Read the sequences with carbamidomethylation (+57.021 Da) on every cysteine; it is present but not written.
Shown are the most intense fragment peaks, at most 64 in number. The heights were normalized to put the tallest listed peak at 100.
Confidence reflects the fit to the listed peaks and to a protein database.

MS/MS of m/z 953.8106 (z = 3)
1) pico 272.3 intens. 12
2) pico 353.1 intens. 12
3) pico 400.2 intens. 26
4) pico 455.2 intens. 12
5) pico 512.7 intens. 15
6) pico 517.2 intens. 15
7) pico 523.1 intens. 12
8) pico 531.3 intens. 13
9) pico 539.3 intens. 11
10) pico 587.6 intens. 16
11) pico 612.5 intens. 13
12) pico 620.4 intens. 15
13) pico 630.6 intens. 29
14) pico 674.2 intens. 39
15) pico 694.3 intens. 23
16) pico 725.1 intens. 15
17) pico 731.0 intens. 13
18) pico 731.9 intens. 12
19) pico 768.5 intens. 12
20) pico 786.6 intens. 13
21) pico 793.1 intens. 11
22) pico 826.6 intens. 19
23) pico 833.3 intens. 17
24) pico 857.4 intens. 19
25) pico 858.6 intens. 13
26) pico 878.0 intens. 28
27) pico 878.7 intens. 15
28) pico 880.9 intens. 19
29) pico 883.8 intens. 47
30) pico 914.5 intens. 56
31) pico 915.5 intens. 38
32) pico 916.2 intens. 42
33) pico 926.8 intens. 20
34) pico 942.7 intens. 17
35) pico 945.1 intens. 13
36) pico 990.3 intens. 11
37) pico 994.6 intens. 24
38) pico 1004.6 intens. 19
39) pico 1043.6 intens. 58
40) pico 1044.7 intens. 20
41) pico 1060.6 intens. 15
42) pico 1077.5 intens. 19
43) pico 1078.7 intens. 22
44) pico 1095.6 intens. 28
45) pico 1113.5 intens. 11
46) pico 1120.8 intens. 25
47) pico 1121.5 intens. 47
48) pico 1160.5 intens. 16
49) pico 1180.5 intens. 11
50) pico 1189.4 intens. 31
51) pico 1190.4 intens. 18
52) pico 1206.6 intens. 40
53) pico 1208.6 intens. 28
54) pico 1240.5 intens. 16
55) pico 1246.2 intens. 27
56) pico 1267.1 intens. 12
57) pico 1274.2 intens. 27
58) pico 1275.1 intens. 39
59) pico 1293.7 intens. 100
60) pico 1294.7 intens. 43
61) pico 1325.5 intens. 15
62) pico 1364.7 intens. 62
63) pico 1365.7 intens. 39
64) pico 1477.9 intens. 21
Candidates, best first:
1. NPTGLHNLFTLSSLASYEGYYMKPR | almost certain, 99%
Elemental formula: C130H195N33O38S
Matched intensity: 55%
Bond coverage: 18 of 24
Neutral mass: 2858.410 Da
Matched peaks:
| m/z | ion |
|---|---|
| 1293.7 | y10 |
| 1364.7 | y11 |
| 1043.6 | y8 |
| 914.5 | y7 |
| 883.8 | y23+++ |
| 916.2 | y24+++ |
| 1206.6 | y9 |
| 1365.7 | y11 isotope |
| 915.5 | y7 isotope |
| 1189.4 | y20++ |
| 1208.6 | b11 |
| 1095.6 | b10 |
| 1274.2 | y22++ |
| 400.2 | y3 |
| 1120.8 | y19++ |
| 994.6 | b9 |
| 694.3 | y5 |
| 1477.9 | y12 or b14-H2O |
| 1044.7 | y8 isotope |
| 857.4 | y6 |
| 1077.5 | b10-H2O |
| 826.6 | y14++ |
| 620.4 | b6 |
| 531.3 | y4 |
| 353.1 | b4-NH3 |
| 272.3 | y2 |

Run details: Sample origin: Cutibacterium granulosum DSM 20700. Digested with trypsin. The instrument in this experiment was Orbitrap Fusion Lumos; ions were fragmented by CID. Low-resolution MS/MS; allow 0.5 m/z on fragment masses.